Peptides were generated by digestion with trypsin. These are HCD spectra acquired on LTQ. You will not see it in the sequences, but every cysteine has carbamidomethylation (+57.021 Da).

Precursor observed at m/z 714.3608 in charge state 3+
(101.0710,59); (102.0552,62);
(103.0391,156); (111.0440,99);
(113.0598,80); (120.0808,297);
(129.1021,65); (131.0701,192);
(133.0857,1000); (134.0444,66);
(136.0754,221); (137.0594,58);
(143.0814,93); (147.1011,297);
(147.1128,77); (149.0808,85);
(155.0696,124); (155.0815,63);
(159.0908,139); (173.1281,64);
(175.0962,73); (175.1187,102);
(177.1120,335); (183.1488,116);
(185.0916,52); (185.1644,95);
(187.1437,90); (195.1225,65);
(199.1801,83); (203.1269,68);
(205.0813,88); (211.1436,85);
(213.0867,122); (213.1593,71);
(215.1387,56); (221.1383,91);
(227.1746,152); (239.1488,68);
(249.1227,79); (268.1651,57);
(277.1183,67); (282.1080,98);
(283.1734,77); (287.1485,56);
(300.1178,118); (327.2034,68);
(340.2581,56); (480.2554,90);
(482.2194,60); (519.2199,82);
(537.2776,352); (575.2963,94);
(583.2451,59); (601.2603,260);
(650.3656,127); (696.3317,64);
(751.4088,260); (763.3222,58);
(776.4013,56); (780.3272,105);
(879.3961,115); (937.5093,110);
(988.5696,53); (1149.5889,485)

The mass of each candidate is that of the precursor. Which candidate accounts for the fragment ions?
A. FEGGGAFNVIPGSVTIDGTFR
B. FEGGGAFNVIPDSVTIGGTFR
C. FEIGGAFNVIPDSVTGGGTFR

B - FEGGGAFNVIPDSVTIGGTFR.

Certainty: 99%
Identified fragments:
  175.1187 y1
  480.2554 y4
  537.2776 y5
  650.3656 y6
  751.4088 y7
  937.5093 y9
  1149.5889 y11
  575.2963 y11++
  277.1183 b2
  519.2199 b6
  780.3272 b8
  879.3961 b9
  249.1227 a2
  282.1080 int(PDS-H2O)
  300.1178 int(PDS)
  327.2034 int(NVI)
  102.0552 immonium E
  120.0808 immonium F